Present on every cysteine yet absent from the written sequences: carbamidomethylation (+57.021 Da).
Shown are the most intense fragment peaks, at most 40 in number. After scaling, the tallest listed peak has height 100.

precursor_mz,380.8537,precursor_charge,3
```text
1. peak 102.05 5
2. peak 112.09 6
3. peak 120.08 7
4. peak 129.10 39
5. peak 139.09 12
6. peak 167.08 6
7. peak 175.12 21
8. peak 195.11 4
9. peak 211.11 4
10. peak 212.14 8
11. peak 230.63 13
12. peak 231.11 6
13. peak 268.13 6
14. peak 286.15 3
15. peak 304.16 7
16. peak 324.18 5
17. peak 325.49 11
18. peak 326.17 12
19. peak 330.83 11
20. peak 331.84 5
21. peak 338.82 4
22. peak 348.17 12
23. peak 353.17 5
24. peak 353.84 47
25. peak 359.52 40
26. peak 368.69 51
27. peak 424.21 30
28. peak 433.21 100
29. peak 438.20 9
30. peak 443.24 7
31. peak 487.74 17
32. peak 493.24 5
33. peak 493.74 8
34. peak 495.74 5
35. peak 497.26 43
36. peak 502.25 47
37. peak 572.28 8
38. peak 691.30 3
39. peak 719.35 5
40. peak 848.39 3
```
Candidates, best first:
1. M[+15.9949]KEFERER	secure
Mods: oxidation on M1; Theoretical neutral mass: 1139.5393 Da; Cleavages seen: 6 of 7; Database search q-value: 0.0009; Protein match: NADH dehydrogenase [ubiquinone] 1 beta subcomplex subunit 7 (NDUFB7, P17568); Protein's organism: Homo sapiens; Neutral mass: 1139.539 Da
Fragment ions: 433.21 -> y6(2+); 368.69 -> y5(2+); 497.26 -> y7(2+); 359.52 -> precursor-CH4SO(3+); 424.21 -> y6-H2O(2+); 175.12 -> y1; 230.63 -> y3(2+); 572.28 -> y4-NH3; 212.14 -> b2-CH4SO; 304.16 -> y2; 120.08 -> Imm-F; 443.24 -> y3-NH3; 112.09 -> Imm-R-NH3; 331.84 -> y7(3+); 719.35 -> y5-NH3; 102.05 -> Imm-E; 286.15 -> y2-H2O; 848.39 -> y6-NH3

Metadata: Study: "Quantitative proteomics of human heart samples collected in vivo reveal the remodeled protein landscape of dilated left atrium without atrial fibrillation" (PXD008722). The sample was obtained from Homo sapiens. Conditions of this sample: material: right atrium biopsy; clinical group: mitral valve regurgitation; fraction: 1. Proteins were digested with trypsin. MS2 spectra: HCD, acquired on Q Exactive.